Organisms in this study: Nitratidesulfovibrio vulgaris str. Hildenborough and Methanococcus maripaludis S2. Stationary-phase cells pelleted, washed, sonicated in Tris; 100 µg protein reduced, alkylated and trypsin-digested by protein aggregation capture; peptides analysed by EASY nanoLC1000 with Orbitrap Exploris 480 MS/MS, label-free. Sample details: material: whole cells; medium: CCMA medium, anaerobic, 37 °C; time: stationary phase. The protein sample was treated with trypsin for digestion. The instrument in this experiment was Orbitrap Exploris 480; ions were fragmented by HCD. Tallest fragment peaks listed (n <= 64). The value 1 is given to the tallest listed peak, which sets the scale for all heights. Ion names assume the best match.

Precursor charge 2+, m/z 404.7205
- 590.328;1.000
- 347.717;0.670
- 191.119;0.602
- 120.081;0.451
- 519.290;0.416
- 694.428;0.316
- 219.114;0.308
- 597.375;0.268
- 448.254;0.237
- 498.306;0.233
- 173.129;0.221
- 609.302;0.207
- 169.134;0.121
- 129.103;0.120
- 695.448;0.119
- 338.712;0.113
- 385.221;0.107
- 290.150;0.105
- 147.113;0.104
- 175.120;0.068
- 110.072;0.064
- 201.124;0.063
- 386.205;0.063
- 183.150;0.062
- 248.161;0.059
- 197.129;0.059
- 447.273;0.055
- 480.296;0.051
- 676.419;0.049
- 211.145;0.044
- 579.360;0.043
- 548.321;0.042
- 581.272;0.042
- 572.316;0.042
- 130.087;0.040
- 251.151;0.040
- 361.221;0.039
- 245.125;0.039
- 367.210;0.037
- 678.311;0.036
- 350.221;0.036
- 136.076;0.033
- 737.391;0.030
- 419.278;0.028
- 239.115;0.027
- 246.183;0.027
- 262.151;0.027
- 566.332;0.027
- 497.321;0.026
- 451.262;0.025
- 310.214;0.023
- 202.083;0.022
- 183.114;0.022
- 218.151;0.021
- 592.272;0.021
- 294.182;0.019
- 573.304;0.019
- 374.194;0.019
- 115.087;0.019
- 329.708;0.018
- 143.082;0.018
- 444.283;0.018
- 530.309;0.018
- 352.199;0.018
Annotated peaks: 175.120 -> y1; 262.151 -> y2; 361.221 -> y3; 448.254 -> y4; 519.290 -> y5; 590.328 -> y6; 737.391 -> y7; 219.114 -> b2; 290.150 -> b3; 245.125 -> y2-NH3; 572.316 -> y6-H2O; 573.304 -> y6-NH3; 191.119 -> a2; 115.087 -> int(AA-CO); 143.082 -> int(AA); 120.081 -> Imm-F
Possible identities:
#1 AFAASVSR - 99%
PTMs: none
Formula: C35H57N11O11
Precursor mass error: +3.1 ppm
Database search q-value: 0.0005
Source protein: HDIG domain protein (DVU_2058, Q72AD9)
Position in protein: 159-166
Observed mass: 807.426 Da
Order not shown by the fragments: none
Probably co-isolated: LPVLHTK [z=2] - 147.113 -> y1; 211.145 -> b2; 248.161 -> y2; 310.214 -> b3; 385.221 -> y3; 498.306 -> y4; 597.375 -> y5; 694.428 -> y6